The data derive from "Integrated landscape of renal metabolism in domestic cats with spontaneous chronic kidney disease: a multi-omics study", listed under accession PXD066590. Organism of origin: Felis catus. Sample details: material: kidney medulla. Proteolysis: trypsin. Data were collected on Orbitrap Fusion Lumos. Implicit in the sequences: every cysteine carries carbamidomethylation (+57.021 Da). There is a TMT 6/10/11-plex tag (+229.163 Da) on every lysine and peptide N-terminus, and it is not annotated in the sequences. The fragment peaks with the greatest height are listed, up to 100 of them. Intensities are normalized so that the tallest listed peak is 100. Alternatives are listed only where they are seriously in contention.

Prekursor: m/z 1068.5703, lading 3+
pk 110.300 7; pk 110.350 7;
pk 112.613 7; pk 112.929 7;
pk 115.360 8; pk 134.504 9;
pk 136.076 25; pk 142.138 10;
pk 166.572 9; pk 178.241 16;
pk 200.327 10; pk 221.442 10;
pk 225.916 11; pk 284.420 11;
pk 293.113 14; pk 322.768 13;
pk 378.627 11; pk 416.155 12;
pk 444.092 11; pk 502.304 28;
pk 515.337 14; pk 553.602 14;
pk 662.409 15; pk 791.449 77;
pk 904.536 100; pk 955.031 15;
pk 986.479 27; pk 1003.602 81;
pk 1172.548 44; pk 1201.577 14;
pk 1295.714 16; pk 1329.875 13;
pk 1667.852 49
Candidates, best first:
1) LTAFELVYEQIPATLIADSTAAAAMAHR: high, 90%
PTMs: only the fixed ones | Monoisotopic mass: 3202.6899 Da | Precursor error: -0.3 ppm | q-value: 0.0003 | Measured neutral mass: 3202.689 Da | Residues whose order the peaks leave open: L1-A3, Y8-E9, Q10-I11, P12-I16, A17-D18, S19-R28
Ion assignments: 136.08 (imm(Y)), 293.11 (internal YE), 515.34 (b_3), 662.41 (b_4), 791.45 (b_5), 904.54 (b_6), 986.48 (y_10), 1003.60 (b_7), 1172.55 (y_12), 1295.71 (b_9), 1667.85 (y_17)